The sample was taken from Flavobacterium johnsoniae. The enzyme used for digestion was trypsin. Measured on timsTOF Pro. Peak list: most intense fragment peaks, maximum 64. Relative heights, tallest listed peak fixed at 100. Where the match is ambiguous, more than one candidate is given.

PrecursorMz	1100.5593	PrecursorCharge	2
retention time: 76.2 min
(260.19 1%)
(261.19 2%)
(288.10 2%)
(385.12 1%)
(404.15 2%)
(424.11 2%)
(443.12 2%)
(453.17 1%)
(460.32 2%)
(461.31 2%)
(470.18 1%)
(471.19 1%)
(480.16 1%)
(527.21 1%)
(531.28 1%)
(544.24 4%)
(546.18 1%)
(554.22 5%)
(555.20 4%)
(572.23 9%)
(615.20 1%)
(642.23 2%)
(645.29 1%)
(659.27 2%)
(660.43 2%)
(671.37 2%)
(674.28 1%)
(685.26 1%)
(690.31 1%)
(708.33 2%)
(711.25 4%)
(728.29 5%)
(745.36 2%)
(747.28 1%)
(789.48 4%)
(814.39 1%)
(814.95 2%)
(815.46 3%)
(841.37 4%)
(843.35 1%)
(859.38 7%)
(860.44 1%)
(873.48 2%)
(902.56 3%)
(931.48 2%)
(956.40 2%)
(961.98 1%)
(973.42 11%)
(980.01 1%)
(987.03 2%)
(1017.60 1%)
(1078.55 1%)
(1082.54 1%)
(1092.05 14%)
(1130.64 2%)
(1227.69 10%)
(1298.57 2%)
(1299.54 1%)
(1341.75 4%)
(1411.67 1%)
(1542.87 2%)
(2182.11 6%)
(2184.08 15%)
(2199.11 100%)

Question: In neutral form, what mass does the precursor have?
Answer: Subtract 1.00728 from the m/z and multiply the result by 2: 2199.104 Da.

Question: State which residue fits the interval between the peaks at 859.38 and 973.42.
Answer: The gap equals 114.04 and corresponds to asparagine (N), which has a residue mass of 114.04.

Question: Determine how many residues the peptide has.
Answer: Residue count: 21.

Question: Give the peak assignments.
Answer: 260.19 y2 +LK | 460.32 y4 +TV | 660.43 y6 +SL | 789.48 y7 +E | 902.56 y8 +I | 1130.64 y10 +NN | 1227.69 y11 +P | 1341.75 y12 +N | 671.37 y12^2 | 814.95 y15^2 +SSI | 572.23 b6 | 659.27 b7 +S | 859.38 b9 +SI | 973.42 b10 +N | 1298.57 b13 +PNN | 554.22 b6-18 | 555.20 b6-17 | 642.23 b7-17 | 728.29 b8-18 | 841.37 b9-18 | 956.40 b10-17 | 544.24 a6 | 1092.05 prec-17^2 | 815.46 y15^2 13C

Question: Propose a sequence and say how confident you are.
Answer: DNGDGISSINPNNIESLTVLK (very high, 99%)

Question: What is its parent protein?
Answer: TonB-linked outer membrane protein, SusC/RagA family (SAMN05444388_10231, A0A1M5IDF3), residues 201 to 221.

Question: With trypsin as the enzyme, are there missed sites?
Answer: None were missed.